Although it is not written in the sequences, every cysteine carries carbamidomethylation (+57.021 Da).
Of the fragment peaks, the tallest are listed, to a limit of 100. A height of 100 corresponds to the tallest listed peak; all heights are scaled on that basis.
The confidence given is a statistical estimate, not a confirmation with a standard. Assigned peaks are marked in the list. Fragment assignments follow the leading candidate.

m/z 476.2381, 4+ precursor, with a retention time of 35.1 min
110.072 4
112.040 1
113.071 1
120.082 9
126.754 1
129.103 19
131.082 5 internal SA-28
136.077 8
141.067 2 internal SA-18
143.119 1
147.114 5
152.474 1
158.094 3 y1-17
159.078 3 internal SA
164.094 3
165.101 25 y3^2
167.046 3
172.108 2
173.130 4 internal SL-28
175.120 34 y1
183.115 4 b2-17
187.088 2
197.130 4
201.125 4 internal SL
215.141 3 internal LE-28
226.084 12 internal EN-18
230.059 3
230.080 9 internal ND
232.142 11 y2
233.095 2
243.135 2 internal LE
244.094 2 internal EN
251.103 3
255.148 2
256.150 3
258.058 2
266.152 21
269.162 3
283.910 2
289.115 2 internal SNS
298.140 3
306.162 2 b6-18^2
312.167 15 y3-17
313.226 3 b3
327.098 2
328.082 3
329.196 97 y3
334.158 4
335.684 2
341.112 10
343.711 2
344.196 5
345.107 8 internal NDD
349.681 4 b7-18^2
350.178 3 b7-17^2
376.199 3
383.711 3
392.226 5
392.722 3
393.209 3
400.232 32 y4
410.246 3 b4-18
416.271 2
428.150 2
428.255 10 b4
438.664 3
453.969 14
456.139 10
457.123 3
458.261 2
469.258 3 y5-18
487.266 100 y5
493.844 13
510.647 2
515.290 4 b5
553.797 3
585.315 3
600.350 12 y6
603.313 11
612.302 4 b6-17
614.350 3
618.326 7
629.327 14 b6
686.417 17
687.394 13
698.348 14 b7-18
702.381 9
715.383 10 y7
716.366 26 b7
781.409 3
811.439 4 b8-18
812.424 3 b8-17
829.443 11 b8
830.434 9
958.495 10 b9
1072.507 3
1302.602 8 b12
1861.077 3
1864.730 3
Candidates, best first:
- KALDSNSLENDDLSAPGR [99%]
Calculated monoisotopic mass: 1900.9126 Da; Error: +5.6 ppm; Matched intensity: 64%; Bond coverage: 14 of 17; Source protein: Leucine-rich repeat flightless-interacting protein 1 (LRRFIP1, Q32MZ4); Protein positions: 762-779; Precursor neutral mass: 1900.923 Da

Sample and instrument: In terms of species, the sample is from Homo sapiens. Enzyme: trypsin. Fragmentation used: HCD.